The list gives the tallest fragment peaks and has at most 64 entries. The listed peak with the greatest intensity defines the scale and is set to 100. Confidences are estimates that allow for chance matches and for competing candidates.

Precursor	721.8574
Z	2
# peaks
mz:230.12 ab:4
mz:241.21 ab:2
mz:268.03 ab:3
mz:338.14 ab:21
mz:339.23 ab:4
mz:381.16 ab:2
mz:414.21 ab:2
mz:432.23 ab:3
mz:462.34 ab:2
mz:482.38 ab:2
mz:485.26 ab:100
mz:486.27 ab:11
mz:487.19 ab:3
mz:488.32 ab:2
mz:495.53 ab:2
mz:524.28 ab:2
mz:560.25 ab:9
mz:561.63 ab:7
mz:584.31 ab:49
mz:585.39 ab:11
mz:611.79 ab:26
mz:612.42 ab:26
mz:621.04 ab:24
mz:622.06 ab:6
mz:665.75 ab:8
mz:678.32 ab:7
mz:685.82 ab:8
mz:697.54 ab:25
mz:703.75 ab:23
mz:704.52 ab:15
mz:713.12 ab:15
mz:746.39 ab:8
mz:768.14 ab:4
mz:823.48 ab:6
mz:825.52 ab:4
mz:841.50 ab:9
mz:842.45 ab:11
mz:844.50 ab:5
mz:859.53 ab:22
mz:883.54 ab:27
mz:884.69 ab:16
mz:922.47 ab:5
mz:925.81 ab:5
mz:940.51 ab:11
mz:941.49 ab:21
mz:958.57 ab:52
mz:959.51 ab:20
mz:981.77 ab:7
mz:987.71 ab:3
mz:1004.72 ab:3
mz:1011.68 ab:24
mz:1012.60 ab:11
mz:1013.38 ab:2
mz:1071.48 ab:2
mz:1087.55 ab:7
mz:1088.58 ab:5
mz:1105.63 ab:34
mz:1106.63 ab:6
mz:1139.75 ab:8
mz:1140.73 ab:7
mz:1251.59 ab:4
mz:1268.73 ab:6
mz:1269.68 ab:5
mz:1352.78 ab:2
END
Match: DSTQQWLVFYR
Confidence: almost certain, 99%
Molecular formula: C67H95N17O19
Calculated monoisotopic mass: 1441.6990 Da
Error: +0.9 ppm
Bonds covered: 9 of 10
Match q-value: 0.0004
Measured neutral mass: 1441.700 Da
Residues whose order the peaks leave open: D1-S2
Labelled peaks: 338.14 [y(2)]; 414.21 [b(4)-H2O]; 432.23 [b(4)]; 485.26 [y(3)]; 486.27 [y(3) iso1]; 560.25 [b(5)]; 584.31 [y(4)]; 585.39 [y(4) iso1]; 621.04 [y(9)²⁺]; 697.54 [y(5)]; 713.12 [precursor-H2O²⁺]; 746.39 [b(6)]; 841.50 [b(7)-H2O]; 842.45 [b(7)-NH3]; 859.53 [b(7)]; 883.54 [y(6)]; 884.69 [y(6) iso1]; 940.51 [b(8)-H2O]; 941.49 [b(8)-NH3]; 958.57 [b(8)]; 959.51 [b(8) iso1]; 1011.68 [y(7)]; 1012.60 [y(7) iso1]; 1087.55 [b(9)-H2O]; 1105.63 [b(9)]; 1106.63 [b(9) iso1]; 1139.75 [y(8)]; 1140.73 [y(8) iso1]; 1251.59 [b(10)-NH3]; 1268.73 [b(10)]; 1269.68 [b(10) iso1]

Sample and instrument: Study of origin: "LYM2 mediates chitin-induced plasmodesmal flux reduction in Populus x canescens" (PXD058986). Derived from Populus tremula x Populus alba. Sample details: strain: INRA 717-1B4; material: leaf; extract: chitin bead affinity pull-down, SDS-PAGE gel slice in-gel tryptic digest. The enzyme used for digestion was trypsin. Recorded on LTQ Orbitrap Velos. Expect fragment mass errors of up to 0.5 m/z.